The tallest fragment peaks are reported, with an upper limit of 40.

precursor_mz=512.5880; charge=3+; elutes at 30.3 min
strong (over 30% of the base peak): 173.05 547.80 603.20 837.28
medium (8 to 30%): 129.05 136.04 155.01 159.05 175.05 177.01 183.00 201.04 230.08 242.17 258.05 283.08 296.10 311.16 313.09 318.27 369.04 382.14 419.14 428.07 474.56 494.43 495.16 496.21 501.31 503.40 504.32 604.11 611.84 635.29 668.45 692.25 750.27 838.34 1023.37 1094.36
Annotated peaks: y(1) +R 175.05, y(5) 635.29, y(5)^2+ 318.27, y(6) +D 750.27, y(7) +S 837.28, y(7)^2+ 419.14, y(8) +E[Carbamidomethyl] 1023.37, y(9) +A 1094.36, y(9)^2+ 547.80, y(10)^2+ +Q 611.84, y(11)^2+ +L 668.45, b(2) +EA 201.04, y(8)-18^2+ 503.40, b(2)-18 183.00, b(3)-18 296.10, b(5)-18 495.16, a(2) 173.05, y(10)-18^2+ or y(10)-17^2+ 603.20, y(7) isotope 838.34
Shortlist: {"EALQAE[Carbamidomethyl]SDGFQKR": 0.90}
Mods: carbamidomethylation on E6; Precursor error: +3.0 ppm; Explained intensity: 61%; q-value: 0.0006; Protein's organism: Exaiptasia diaphana; Observed mass: 1534.742 Da; Residues the ladder does not order: E1-A2, G9-K12

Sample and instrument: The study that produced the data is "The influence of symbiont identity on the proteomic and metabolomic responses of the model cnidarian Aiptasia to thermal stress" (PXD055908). The sample derives from Exaiptasia diaphana. Peptides were produced with trypsin as the protease. The spectra come from Orbitrap Fusion Lumos, and fragmentation was by HCD. Low-resolution MS/MS; allow 0.5 m/z on fragment masses.